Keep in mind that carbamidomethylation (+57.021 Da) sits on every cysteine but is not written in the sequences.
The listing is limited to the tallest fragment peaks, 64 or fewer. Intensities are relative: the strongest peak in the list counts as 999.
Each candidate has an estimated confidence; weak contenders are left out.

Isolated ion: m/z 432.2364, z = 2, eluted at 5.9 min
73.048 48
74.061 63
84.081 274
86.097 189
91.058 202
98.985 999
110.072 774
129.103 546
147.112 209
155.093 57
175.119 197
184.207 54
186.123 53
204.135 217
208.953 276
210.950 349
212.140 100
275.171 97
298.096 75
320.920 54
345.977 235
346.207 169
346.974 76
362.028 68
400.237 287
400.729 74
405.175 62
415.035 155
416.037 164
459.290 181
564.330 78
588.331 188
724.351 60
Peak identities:
84.081,imm(K-NH3)
86.097,imm(L/I)
129.103,y1-H2O
147.112,y1
186.123,y2-H2O
204.135,y2
212.140,b2-CH4SO
275.171,y3
346.207,y4
400.237,parent-CH4SO(2+)
405.175,b3
459.290,y5
588.331,y6
Peptide: M(ox)KEIAAGK (confidence 0.99)
Mods: oxidation on M1
Calculated mass: 862.4582 Da
Error: +0.0 ppm
Matched intensity: 39%
Bond coverage: 6 of 7
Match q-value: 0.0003
From protein: Aconitate hydratase, mitochondrial (A0A7M7IW42)
Residues: 781-788
Taxon: Nasonia vitripennis
Measured neutral mass: 862.458 Da
Order taken from the database: M1-K2

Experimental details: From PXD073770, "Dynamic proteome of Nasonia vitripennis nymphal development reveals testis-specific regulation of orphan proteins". Source organism: Nasonia vitripennis. The sample was digested using trypsin. For these measurements the instrument was Q Exactive HF.